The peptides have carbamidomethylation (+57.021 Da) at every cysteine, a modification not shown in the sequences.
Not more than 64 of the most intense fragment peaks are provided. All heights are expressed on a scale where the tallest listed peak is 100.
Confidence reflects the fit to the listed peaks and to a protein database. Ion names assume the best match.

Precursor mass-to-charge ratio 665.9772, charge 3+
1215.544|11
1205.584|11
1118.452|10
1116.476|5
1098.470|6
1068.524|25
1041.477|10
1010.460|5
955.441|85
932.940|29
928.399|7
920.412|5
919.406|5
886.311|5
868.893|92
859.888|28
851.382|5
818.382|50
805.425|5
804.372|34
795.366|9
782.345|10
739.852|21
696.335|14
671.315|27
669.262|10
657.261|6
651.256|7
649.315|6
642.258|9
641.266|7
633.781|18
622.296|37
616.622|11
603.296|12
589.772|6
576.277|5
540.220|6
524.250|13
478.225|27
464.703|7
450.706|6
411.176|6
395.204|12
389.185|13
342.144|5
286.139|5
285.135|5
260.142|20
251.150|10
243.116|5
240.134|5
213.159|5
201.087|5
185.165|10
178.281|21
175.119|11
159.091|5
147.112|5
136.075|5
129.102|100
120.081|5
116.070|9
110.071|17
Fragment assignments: 175.119 -> y1 +R; 395.204 -> y3 +YG; 524.250 -> y4 +E; 671.315 -> y5 +F; 818.382 -> y6 +F; 955.441 -> y7 +H; 478.225 -> y7(2+); 1068.524 -> y8 +I; 1205.584 -> y9 +H; 603.296 -> y9(2+); 696.335 -> y10(2+) +W; 739.852 -> y11(2+) +S; 804.372 -> y12(2+) +E; 868.893 -> y13(2+) +E; 932.940 -> y14(2+) +K; 622.296 -> y14(3+); 260.142 -> b2 +MK; 389.185 -> b3 +E; 928.399 -> b7; 464.703 -> b7(2+); 1041.477 -> b8 +I; 589.772 -> b9(2+) +H; 795.366 -> y12-H2O(2+); 859.888 -> y13-H2O(2+); 243.116 -> b2-NH3; 251.150 -> int HI; 285.135 -> int HF; 411.176 -> int SWH; 540.220 -> int ESWH; 110.071 -> imm H; 120.081 -> imm F; 136.075 -> imm Y; 159.091 -> imm W
Likeliest peptide: MKEESWHIHFFEYGR - 99%
Elemental formula: C93H126N24O24S
Theoretical neutral mass: 1994.9098 Da
Error: +0.0 ppm
Intensity explained: 67%
Backbone bonds with an ion: 13 of 14
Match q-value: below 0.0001
From protein: TBC1 domain family member 9B (TBC1D9B, Q66K14)
Residues: 477-491
Neutral mass: 1994.910 Da
Order not fixed by the main ion series: Y13-G14

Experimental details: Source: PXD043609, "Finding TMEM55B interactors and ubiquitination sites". Source species: Homo sapiens. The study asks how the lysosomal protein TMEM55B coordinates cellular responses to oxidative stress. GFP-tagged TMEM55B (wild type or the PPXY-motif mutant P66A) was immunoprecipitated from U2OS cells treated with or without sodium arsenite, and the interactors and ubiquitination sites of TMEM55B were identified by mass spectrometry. Sample details: strain: U2OS; material: cells; genotype: overexpression of TMEM55B-GFP; extract: GFP immunoprecipitation, gel bands. Proteolysis was carried out with trypsin. Data were collected with HCD fragmentation on Orbitrap Fusion Lumos.